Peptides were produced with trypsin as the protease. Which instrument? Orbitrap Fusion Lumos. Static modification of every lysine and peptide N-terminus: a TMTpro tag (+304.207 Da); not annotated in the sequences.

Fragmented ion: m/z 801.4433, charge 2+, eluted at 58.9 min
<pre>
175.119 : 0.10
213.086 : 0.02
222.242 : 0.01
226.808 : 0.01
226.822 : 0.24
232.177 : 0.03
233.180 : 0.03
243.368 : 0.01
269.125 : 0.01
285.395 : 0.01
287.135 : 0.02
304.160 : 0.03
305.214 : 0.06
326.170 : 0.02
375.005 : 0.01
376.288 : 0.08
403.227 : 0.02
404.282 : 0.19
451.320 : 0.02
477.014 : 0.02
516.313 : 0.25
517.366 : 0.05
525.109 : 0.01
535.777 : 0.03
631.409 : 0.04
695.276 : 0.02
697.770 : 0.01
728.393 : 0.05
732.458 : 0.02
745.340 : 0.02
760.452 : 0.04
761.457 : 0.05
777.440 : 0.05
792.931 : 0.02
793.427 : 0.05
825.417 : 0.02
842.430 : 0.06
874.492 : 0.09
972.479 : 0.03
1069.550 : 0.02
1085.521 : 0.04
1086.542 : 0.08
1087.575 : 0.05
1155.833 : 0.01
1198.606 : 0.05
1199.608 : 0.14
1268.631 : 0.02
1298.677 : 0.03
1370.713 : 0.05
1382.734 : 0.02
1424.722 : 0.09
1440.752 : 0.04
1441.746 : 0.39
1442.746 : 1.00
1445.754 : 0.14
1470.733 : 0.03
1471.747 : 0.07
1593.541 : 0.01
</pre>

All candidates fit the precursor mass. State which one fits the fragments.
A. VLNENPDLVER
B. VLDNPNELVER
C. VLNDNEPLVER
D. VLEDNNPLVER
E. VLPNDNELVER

Choice A (VLNENPDLVER).

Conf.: very high, 99%
Annotated peaks: {"y4": 516.313, "b1": 404.282, "y1": 175.119, "b5": 874.492, "a1": 376.288, "whole tag": 305.214, "y7": 842.430, "y10": 1198.606, "y6": 728.393, "b2": 517.366, "y9": 1085.521, "b4": 760.452, "b3": 631.409, "y2": 304.160, "int(PDL)": 326.170, "precursor-NH3 2+": 792.931, "y3": 403.227, "b7-NH3": 1069.550, "a4": 732.458, "y2-NH3": 287.135}